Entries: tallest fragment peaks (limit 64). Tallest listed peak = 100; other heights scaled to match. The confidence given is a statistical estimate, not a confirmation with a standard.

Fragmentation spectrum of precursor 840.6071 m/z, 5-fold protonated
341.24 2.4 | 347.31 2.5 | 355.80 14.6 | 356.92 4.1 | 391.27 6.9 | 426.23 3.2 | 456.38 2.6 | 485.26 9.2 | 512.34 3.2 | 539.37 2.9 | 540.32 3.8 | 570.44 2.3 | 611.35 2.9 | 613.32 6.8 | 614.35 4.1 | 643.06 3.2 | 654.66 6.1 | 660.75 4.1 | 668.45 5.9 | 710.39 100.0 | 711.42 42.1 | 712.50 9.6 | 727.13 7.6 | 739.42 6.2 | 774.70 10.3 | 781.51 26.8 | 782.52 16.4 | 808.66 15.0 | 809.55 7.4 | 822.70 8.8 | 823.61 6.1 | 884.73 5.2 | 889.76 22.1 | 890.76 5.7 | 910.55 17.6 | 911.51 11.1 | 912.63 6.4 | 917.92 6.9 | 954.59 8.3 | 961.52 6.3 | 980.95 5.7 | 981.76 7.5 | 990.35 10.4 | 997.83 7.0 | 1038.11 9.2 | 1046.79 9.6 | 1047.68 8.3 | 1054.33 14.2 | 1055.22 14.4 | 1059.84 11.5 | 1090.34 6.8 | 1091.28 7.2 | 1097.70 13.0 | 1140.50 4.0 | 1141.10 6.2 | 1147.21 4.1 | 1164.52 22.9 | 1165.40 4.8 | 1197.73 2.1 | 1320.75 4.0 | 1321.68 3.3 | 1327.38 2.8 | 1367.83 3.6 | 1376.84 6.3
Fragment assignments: 485.26 y3; 613.32 y4; 710.39 y5; 355.80 y5²⁺; 781.51 y6; 391.27 y6²⁺; 910.55 y7; 512.34 y8²⁺; 1320.75 y11; 774.70 y13²⁺; 1054.33 y18²⁺; 990.35 b18²⁺; 1046.79 b19²⁺; 808.66 b22³⁺; 1059.84 b29³⁺; 1038.11 b19-H2O²⁺; 711.42 y5+i; 782.52 y6+i; 911.51 y7+i; 1321.68 y11+i
Call: NPFNKPNIETGENHN(+0.98)GQSISNENDVKPISIEAPQFYR
Reliability: 35%
Also possible: NPFNKPN(+0.98)IETGENHNGQSISNENDVKPISIEAPQFYR (10%); N(+0.98)PFNKPNIETGENHNGQSISNENDVKPISIEAPQFYR (10%); NPFN(+0.98)KPNIETGENHNGQSISNENDVKPISIEAPQFYR (10%)
Localization is not certain.

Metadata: The biological material was derived from Saccharomyces cerevisiae. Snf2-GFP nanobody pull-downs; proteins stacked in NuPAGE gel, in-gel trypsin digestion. The peptides come from proteins digested with trypsin. Spectrometer: Orbitrap Fusion. Fragment m/z values are accurate only to about 0.5.